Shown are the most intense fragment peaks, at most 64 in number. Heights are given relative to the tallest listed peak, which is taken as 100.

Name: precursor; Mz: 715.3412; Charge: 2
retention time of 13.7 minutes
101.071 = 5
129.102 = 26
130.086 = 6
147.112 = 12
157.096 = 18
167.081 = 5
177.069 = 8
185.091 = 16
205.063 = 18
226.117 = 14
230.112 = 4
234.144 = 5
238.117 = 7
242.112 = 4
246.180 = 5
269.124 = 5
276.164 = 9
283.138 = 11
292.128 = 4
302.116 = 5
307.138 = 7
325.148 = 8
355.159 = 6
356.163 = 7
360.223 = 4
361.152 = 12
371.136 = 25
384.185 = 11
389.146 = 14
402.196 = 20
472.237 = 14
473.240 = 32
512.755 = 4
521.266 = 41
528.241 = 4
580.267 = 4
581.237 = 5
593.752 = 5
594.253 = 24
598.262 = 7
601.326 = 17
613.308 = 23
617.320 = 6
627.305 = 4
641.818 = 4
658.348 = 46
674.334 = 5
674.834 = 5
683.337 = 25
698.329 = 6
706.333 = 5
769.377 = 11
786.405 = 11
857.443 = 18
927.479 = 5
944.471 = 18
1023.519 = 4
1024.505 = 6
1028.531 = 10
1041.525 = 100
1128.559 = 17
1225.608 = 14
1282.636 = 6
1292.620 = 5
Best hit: M[Oxidation]GPSPSAQGPGSNVK
Confidence: confident
Mods: oxidation on M1; Chemical formula: C58H96N18O22S; Monoisotopic mass: 1428.6667 Da; Error: +0.8 ppm; Bonds covered: 12 of 14; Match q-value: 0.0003; Source protein: Ras-related protein Rab-1A (LOC116302738, A0A6P8ILU8)
Peak annotations:
101.071 = 5 = immonium Q
129.102 = 26 = y1-H2O
130.086 = 6 = y1-NH3
147.112 = 12 = y1
157.096 = 18 = PS-CO internal
167.081 = 5 = PS-H2O internal
177.069 = 8 = a2
185.091 = 16 = PS internal
205.063 = 18 = b2
226.117 = 14 = none
230.112 = 4 = none
234.144 = 5 = none
238.117 = 7 = b3-CH4SO
242.112 = 4 = GPS internal
246.180 = 5 = y2
269.124 = 5 = none
276.164 = 9 = none
283.138 = 11 = QGP internal
292.128 = 4 = none
302.116 = 5 = b3
307.138 = 7 = none
325.148 = 8 = b4-CH4SO
355.159 = 6 = none
356.163 = 7 = none
360.223 = 4 = y3
361.152 = 12 = a4
371.136 = 25 = b4-H2O
384.185 = 11 = PSAQ internal
389.146 = 14 = b4
402.196 = 20 = none
472.237 = 14 = none
473.240 = 32 = none
512.755 = 4 = y11-NH3^2
521.266 = 41 = y11^2
528.241 = 4 = none
580.267 = 4 = b7-CH4SO
581.237 = 5 = none
593.752 = 5 = none
594.253 = 24 = none
598.262 = 7 = none
601.326 = 17 = y6
613.308 = 23 = y13^2
617.320 = 6 = none
627.305 = 4 = none
641.818 = 4 = y14^2
658.348 = 46 = y7
674.334 = 5 = none
674.834 = 5 = none
683.337 = 25 = precursor-CH4SO^2
698.329 = 6 = none
706.333 = 5 = precursor-H2O^2
769.377 = 11 = y8-NH3
786.405 = 11 = y8
857.443 = 18 = y9
927.479 = 5 = none
944.471 = 18 = y10
1023.519 = 4 = y11-H2O
1024.505 = 6 = y11-NH3
1028.531 = 10 = none
1041.525 = 100 = y11
1128.559 = 17 = y12
1225.608 = 14 = y13
1282.636 = 6 = y14
1292.620 = 5 = none

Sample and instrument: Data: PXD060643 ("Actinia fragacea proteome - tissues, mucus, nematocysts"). Sample: Actinia fragacea. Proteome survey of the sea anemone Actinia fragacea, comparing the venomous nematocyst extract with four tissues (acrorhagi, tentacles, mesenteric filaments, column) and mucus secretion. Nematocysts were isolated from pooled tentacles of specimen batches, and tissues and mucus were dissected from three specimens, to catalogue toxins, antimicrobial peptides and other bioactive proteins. Sample conditions: extract: SDT buffer protein extract, trypsin digest. Peptides were generated by digestion with trypsin. The mass spectrometer was Q Exactive HF.